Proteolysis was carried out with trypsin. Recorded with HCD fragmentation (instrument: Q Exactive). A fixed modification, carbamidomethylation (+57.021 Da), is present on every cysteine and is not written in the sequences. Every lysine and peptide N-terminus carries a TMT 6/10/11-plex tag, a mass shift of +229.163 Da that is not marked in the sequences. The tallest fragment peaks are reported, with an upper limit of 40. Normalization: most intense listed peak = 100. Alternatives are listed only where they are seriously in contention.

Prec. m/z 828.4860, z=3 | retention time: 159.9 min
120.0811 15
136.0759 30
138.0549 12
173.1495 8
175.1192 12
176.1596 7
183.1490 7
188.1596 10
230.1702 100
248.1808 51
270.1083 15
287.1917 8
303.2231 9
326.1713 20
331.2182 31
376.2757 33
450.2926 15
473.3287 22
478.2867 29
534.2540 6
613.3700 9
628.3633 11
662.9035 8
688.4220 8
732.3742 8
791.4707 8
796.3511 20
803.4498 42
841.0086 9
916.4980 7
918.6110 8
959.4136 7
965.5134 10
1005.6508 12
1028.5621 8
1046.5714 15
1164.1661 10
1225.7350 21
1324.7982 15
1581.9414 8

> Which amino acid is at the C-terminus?
Lysine (K)

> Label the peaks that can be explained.
376.28 = y1; 918.61 = y4; 1005.65 = y5; 1225.74 = y7; 613.37 = y7 2+; 1324.80 = y8; 662.90 = y8 2+; 1581.94 = y11; 791.47 = y11 2+; 841.01 = y12 2+; 331.22 = b1; 478.29 = b2; 688.42 = b4; 803.45 = b5; 1046.57 = b8; 1028.56 = b8-H2O; 303.22 = a1; 450.29 = a2; 326.17 = int(PLD); 120.08 = imm(F); 136.08 = imm(Y); 230.17 = cleaved tag

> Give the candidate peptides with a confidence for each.
TFPLDVGSIVGYSGQKK
P(correct): 99%

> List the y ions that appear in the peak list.
y1, y4, y5, y7, y8, y11 and y12.

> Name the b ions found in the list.
b1, b2, b4, b5 and b8.

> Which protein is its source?
Prolyl endopeptidase (PREP, P48147), residues 374 to 390.

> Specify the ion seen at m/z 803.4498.
Assignment for m/z 803.4498: b5, i.e. the first 5 residues (TFPLD), charge 1+.